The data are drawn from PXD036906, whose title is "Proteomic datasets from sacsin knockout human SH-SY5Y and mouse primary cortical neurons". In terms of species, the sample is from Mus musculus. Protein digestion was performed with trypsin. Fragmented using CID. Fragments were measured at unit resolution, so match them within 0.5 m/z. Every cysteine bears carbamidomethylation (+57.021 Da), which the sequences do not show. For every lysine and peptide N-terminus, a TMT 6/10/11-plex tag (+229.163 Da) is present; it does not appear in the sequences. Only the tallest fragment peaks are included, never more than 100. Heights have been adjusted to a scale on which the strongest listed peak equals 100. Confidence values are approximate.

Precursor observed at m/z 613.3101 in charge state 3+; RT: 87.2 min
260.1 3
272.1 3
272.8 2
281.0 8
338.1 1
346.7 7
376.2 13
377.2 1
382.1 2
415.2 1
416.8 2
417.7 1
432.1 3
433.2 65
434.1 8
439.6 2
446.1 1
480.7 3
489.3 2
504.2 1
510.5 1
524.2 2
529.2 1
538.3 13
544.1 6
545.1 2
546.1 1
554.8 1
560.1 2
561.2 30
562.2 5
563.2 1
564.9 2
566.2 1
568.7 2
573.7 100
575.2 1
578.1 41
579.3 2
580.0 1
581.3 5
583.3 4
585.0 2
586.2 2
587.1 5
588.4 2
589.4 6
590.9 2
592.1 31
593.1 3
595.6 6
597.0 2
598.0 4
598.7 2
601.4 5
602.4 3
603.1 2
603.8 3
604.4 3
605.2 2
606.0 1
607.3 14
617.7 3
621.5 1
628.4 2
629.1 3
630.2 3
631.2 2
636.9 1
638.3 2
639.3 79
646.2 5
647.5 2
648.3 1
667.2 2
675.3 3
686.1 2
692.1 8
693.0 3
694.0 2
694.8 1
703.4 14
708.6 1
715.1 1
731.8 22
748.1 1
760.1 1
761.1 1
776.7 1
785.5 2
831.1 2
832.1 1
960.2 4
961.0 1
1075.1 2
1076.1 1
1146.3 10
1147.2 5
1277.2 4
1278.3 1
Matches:
* WQSEAEDAMQGK (99%)
Formula: C73[13C]8H126N18[15N]2O26S
Monoisotopic mass: 1836.9082 Da
Protein's organism: Mus musculus
Measured neutral mass: 1836.908 Da
Peak labels: 573.7 is b(8)^2 | 639.3 is b(9)^2 | 433.2 is y(2) | 561.2 is y(3) | 731.8 is b(11)^2 | 703.4 is b(10)^2 | 607.3 is prec-H2O^3 | 376.2 is y(1) | 538.3 is b(7)^2 | 1146.3 is b(8) | 434.1 is y(2) 13C | 692.1 is y(4) | 281.0 is y(3)^2 | 346.7 is y(4)^2 | 562.2 is y(3) 13C | 1147.2 is b(8) 13C | 960.2 is b(6) | 604.4 is y(9)^2 | 630.2 is b(9)-H2O^2 | 675.3 is y(4)-NH3 | 480.7 is b(6)^2 | 693.0 is y(4) 13C | 1075.1 is b(7) | 831.1 is b(5) | 961.0 is b(6) 13C | 1076.1 is b(7) 13C | 377.2 is y(1) 13C | 832.1 is b(5) 13C